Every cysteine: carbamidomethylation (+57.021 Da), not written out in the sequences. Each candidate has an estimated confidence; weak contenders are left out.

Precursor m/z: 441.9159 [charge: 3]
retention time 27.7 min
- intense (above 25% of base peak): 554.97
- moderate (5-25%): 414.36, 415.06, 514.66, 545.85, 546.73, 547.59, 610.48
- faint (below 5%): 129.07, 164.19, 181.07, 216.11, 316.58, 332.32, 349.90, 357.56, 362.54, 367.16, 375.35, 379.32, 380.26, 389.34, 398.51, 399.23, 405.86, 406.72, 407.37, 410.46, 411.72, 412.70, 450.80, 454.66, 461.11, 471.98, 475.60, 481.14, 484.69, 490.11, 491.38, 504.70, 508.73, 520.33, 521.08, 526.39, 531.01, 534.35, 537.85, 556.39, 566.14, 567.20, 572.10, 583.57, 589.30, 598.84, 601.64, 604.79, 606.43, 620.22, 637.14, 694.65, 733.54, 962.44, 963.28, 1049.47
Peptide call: SQGTALEKYAKK
Probability: 99%
Calculated mass: 1322.7194 Da
Error: +4.9 ppm
Backbone bonds with an ion: 2 of 11
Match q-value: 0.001
Protein match: Malate dehydrogenase, cytoplasmic (Mdh1, P14152)
Position in protein: 111-122
Taxon: Mus musculus
Precursor neutral mass: 1322.726 Da
Order not shown by the fragments: S1-Q2, T4-K12
Fragment assignments:
216.11,b2
526.39,y9++
545.85,y10-H2O++
554.97,y10++

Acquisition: Organism: Mus musculus. The study maps proteins that bind the cardiac ryanodine receptor RyR2 in mouse ventricles and asks how phosphorylation at serine 2814 changes these interactions. Wild-type ventricular lysates were pulled down with anti-RyR2 antibody, IgG isotype control or beads only. Parallel anti-RyR2 pull-downs were done from wild-type, S2814A (non-phosphorylatable) and S2814D (phosphomimetic) knock-in mice. Ventricular lysates immunoprecipitated (anti-RyR2, IgG or beads only) on Protein G agarose, SDS-PAGE, lanes cut into 10 slices, in-gel digestion; nanoLC-MS/MS on LTQ Orbitrap Discovery; MaxQuant LFQ and Proteome Discoverer PSM counts. Experimental condition: material: heart ventricle lysate. Proteolysis was carried out with trypsin. Instrument: LTQ Orbitrap Discovery, CID. Fragment masses are of low resolution, good to about 0.5 m/z.